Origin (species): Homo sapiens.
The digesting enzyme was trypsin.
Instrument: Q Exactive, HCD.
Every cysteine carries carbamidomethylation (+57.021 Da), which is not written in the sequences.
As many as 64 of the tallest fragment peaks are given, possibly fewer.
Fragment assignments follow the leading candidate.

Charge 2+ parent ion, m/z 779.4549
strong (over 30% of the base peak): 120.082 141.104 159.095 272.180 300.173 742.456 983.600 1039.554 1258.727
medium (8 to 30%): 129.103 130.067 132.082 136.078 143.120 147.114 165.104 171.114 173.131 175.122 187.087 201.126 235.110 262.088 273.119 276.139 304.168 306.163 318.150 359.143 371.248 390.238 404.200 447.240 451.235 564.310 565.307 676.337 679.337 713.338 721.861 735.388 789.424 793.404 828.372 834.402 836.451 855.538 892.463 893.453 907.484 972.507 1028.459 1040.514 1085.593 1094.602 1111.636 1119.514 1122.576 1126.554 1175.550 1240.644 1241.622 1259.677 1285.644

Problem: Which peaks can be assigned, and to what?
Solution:
- 147.114: y1+
- 390.238: y4+
- 742.456: y8+
- 855.538: y9+
- 983.600: y11+
- 1258.727: y13+
- 300.173: b2+
- 447.240: b3+
- 129.103: y1-H2O+
- 201.126: y2-NH3+
- 272.180: a2+
- 276.139: int. FQ
- 404.200: int. FQGA
- 120.082: imm(F)
- 159.095: imm(W)

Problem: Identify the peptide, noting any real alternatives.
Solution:
* LWFQGAIPAAIATAK, 99%